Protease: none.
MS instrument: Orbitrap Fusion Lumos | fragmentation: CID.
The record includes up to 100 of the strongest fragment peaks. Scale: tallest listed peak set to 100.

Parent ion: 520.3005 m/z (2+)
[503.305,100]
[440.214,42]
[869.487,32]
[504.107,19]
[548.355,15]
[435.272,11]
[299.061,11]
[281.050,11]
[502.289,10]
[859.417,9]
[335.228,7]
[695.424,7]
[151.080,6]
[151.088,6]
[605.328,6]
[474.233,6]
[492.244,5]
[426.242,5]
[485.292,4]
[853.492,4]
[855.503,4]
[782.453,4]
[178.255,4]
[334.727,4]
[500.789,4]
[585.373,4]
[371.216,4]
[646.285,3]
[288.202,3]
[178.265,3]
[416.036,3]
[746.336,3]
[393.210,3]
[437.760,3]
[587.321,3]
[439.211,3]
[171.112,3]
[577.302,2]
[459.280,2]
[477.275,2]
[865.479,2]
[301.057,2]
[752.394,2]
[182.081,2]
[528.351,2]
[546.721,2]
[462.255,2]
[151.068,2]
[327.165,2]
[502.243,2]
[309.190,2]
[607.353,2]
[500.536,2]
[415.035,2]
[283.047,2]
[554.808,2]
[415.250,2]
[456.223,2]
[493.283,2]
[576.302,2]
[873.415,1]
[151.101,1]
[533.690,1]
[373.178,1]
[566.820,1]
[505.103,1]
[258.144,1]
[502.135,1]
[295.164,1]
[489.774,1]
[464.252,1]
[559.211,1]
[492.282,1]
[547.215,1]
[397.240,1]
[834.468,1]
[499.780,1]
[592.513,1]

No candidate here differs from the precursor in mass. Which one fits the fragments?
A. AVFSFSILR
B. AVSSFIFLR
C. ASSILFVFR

Final answer: B, AVSSFIFLR. Matching the b and y ions to the spectrum gives 5 for A, 12 for B and 1 for C.

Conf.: 99%
Peak labels: 171.112 (b2), 258.144 (b3), 288.202 (y2), 327.165 (b4-18), 426.242 (y7-18^2), 435.272 (y3), 464.252 (a5), 474.233 (b5-18), 492.244 (b5), 548.355 (y4), 587.321 (b6-18), 605.328 (b6), 695.424 (y5), 752.394 (b7), 782.453 (y6), 865.479 (b8), 869.487 (y7)